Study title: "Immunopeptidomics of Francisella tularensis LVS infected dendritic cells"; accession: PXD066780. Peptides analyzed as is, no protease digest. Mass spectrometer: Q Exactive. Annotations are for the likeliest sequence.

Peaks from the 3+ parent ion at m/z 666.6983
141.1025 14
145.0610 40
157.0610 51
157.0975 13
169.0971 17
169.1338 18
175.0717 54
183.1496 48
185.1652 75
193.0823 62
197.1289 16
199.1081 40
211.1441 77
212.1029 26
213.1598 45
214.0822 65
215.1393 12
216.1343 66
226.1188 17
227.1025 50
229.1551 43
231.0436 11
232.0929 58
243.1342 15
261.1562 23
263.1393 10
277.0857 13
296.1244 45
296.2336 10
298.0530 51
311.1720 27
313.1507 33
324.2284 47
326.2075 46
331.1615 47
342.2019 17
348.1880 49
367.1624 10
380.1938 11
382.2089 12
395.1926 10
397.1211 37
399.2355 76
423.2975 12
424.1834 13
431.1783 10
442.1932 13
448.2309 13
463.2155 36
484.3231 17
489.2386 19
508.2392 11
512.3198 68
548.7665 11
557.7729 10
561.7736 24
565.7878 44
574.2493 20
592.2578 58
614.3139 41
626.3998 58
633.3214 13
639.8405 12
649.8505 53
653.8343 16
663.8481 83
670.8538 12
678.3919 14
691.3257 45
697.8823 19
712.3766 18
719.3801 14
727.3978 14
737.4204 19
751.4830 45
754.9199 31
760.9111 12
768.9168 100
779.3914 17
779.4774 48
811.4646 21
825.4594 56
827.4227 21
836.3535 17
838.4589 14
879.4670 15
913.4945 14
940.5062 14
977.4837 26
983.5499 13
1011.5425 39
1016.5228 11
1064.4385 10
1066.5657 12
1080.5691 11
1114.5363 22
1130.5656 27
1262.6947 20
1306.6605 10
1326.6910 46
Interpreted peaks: {"193.0823": "y2 +SS", "213.1598": "b2 +VL", "342.2019": "b3 +E", "489.2386": "b4 +M[Oxidation]", "879.4670": "b7 +YKV", "1016.5228": "b8 +H", "1130.5656": "b9 +N", "565.7878": "b9++", "614.3139": "b10++ +P", "1326.6910": "b11 +V", "663.8481": "b11++", "712.3766": "b12++ +P", "768.9168": "b13++ +L", "825.4594": "b14++ +I", "175.0717": "y2-H2O", "232.0929": "y3-H2O", "331.1615": "y4-H2O", "1066.5657": "b9-CH4SO", "1262.6947": "b11-CH4SO", "185.1652": "a2", "311.1720": "int. NPV", "324.2284": "int. PLI", "423.2975": "int. VPLI", "448.2309": "int. VHNP"}
Top hit: VLEM[Oxidation]YKVHNPVPLIVGSS (prob. 99%)
Chemical formula: C91H148N22O26S; Monoisotopic mass: 1997.0656 Da; Precursor error: +3.7 ppm; Bond coverage: 12 of 17; Protein match: Integrin alpha-X (Itgax, Q9QXH4); Protein positions: 1105-1122; Precursor neutral mass: 1997.073 Da